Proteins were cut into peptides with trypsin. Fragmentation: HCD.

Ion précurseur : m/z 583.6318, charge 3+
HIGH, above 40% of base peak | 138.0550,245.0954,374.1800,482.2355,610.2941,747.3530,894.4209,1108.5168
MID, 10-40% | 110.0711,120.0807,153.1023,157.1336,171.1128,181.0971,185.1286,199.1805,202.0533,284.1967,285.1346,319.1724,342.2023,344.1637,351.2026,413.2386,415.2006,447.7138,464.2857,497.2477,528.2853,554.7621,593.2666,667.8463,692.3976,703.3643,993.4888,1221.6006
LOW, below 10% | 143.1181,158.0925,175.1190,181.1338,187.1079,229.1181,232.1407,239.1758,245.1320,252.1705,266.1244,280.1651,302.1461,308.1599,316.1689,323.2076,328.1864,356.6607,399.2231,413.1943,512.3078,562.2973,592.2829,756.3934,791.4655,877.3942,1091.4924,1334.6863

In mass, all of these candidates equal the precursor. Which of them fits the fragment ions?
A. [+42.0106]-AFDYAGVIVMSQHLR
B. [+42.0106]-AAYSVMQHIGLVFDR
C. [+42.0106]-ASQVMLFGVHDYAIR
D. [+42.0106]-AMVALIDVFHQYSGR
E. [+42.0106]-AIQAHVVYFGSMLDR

Choose D, [+42.0106]-AMVALIDVFHQYSGR.

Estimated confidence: almost certain
Fragment assignments:
| m/z | ion |
|---|---|
| 175.1190 | y1 |
| 232.1407 | y2 |
| 319.1724 | y3 |
| 482.2355 | y4 |
| 610.2941 | y5 |
| 747.3530 | y6 |
| 374.1800 | y6(2+) |
| 894.4209 | y7 |
| 447.7138 | y7(2+) |
| 993.4888 | y8 |
| 497.2477 | y8(2+) |
| 1108.5168 | y9 |
| 554.7621 | y9(2+) |
| 1221.6006 | y10 |
| 1334.6863 | y11 |
| 667.8463 | y11(2+) |
| 703.3643 | y12(2+) |
| 245.0954 | b2 |
| 344.1637 | b3 |
| 415.2006 | b4 |
| 528.2853 | b5 |
| 756.3934 | b7 |
| 158.0925 | y1-17 |
| 302.1461 | y3-17 |
| 592.2829 | y5-18 |
| 593.2666 | y5-17 |
| 877.3942 | y7-17 |
| 1091.4924 | y9-17 |
| 316.1689 | a3 |
| 143.1181 | internal VA-28 |
| 157.1336 | internal AL-28 |
| 171.1128 | internal VA |
| 185.1286 | internal AL |
| 229.1181 | internal ID |
| 266.1244 | internal HQ |
| 284.1967 | internal VAL |
| 285.1346 | internal FH |
| 328.1864 | internal IDV |
| 342.2023 | internal LID |
| 413.1943 | internal FHQ |
| 413.2386 | internal ALID |
| 110.0711 | H immonium |
| 120.0807 | F immonium |